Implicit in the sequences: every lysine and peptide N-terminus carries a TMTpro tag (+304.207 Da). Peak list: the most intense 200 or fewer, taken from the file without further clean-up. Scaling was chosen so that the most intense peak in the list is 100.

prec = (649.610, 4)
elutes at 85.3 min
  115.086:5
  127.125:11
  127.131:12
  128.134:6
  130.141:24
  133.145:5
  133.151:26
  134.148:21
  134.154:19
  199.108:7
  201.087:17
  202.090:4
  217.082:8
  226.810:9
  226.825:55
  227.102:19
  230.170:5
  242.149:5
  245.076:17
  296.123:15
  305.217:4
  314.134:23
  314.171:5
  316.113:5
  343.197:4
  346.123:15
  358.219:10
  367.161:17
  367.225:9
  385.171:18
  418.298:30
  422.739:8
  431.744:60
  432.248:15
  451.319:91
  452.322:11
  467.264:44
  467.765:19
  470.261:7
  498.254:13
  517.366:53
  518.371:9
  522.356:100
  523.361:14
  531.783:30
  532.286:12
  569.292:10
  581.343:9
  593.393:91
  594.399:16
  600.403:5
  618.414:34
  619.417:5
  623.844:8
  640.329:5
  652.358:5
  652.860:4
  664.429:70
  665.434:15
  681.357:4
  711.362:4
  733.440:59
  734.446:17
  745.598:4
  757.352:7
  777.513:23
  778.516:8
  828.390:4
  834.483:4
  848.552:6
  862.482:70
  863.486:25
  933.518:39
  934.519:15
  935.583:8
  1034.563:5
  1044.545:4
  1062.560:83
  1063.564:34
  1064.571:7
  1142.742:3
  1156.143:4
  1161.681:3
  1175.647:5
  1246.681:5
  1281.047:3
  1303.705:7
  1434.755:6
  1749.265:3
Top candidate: LVTDEAELAGMPESALAAAK
Confidence: very strong
Modifications: only the fixed ones; Molecular formula: C101[13C]14H193N23[15N]4O37S; Calculated mass: 2594.4122 Da; Cleavages seen: 18 of 19; Neutral mass: 2594.411 Da
Peak labels: 127.125 -> reporter ion, 127.131 -> reporter ion, 128.134 -> reporter ion, 130.141 -> reporter ion, 133.145 -> reporter ion, 133.151 -> reporter ion, 134.148 -> reporter ion, 134.154 -> reporter ion, 199.108 -> int(PE-CO), 201.087 -> int(EA), 202.090 -> int(EA) isotope, 217.082 -> int(TD), 227.102 -> int(PE), 242.149 -> int(LAG), 245.076 -> int(DE), 296.123 -> int(PES-H2O), 314.134 -> int(PES), 314.171 -> int(AEL), 316.113 -> int(DEA), 343.197 -> int(SALA), 346.123 -> int(TDE), 385.171 -> int(PESA), 418.298 -> b1, 451.319 -> y1, 452.322 -> y1 isotope, 498.254 -> int(PESAL), 517.366 -> b2, 518.371 -> b2 isotope, 522.356 -> y2, 523.361 -> y2 isotope, 569.292 -> int(PESALA), 581.343 -> y9++, 593.393 -> y3, 594.399 -> y3 isotope, 600.403 -> b3-H2O, 618.414 -> b3, 619.417 -> b3 isotope, 664.429 -> y4, 665.434 -> y4 isotope, 733.440 -> b4, 734.446 -> b4 isotope, 777.513 -> y5, 778.516 -> y5 isotope, 834.483 -> a5, 848.552 -> y6, 862.482 -> b5, 863.486 -> b5 isotope, 933.518 -> b6, 934.519 -> b6 isotope, 935.583 -> y7, 1034.563 -> a7, 1044.545 -> b7-H2O, 1062.560 -> b7, 1063.564 -> b7 isotope, 1064.571 -> b7 2nd isotope, 1161.681 -> y9, 1175.647 -> b8, 1246.681 -> b9, 1303.705 -> b10, 1434.755 -> b11

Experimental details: Digestion of the proteins employed trypsin. Acquired on Orbitrap Fusion Lumos.